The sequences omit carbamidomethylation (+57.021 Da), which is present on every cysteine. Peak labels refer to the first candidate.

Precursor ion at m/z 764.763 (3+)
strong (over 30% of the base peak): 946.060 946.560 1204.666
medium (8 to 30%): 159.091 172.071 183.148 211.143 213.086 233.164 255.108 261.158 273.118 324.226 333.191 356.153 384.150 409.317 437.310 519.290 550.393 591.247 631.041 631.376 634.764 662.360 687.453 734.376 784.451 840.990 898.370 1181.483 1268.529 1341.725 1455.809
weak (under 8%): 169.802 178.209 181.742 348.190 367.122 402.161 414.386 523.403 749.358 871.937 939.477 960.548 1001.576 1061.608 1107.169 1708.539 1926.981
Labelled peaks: 333.191 is y2 +WK, 519.290 is y4 +SV, 734.376 is y6 +SQ, 960.548 is y8 +LL, 1204.666 is y10 +PF, 1341.725 is y11 +H, 784.451 is y13 2+ +LL, 840.990 is y14 2+ +L, 946.060 is y16 2+ +PI, 172.071 is b2 +GN, 273.118 is b3 +T, 402.161 is b4 +E, 662.360 is y11-H2O 2+, 1001.576 is y17-H2O 2+, 255.108 is b3-H2O, 384.150 is b4-H2O, 183.148 is internal-PI-CO, 211.143 is internal-PI, 233.164 is internal-FL-CO, 261.158 is internal-FL, 324.226 is internal-PIL, 437.310 is internal-PILL, 550.393 is internal-PILLL, 687.453 is internal-PILLLH, 159.091 is immonium W, 946.560 is y16 2+ isotope
Best candidate: GNTEPILLLHPFLLSQSVWK
P(correct): 99%
Also possible: n/a
Calculated mass: 2291.2678 Da
Explained intensity: 72%
Bond coverage: 11 of 19
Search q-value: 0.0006
Species: Mycolicibacterium smegmatis
Precursor neutral mass: 2291.267 Da
Specificity: one end was not made by the enzyme
Order taken from the database: G1-N2, P5-I6, P11-F12, S15-Q16, S17-V18, W19-K20

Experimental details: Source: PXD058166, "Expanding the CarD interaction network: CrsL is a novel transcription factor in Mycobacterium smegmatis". The origin of the sample is Mycolicibacterium smegmatis. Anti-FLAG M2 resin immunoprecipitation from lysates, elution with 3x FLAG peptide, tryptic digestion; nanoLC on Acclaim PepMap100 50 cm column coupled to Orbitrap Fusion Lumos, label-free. Sample conditions: material: cells; genotype: ApeB-FLAG; treatment: anhydrotetracycline induction; dose: 10 ng/mL anhydrotetracycline; time: stationary phase (24 h); medium: Middlebrook 7H9 with 0.2% glycerol and 0.05% Tween 80; extract: anti-FLAG immunoprecipitation eluate. Protease for the digest: trypsin. The spectra come from Orbitrap Fusion Lumos, and fragmentation was by HCD.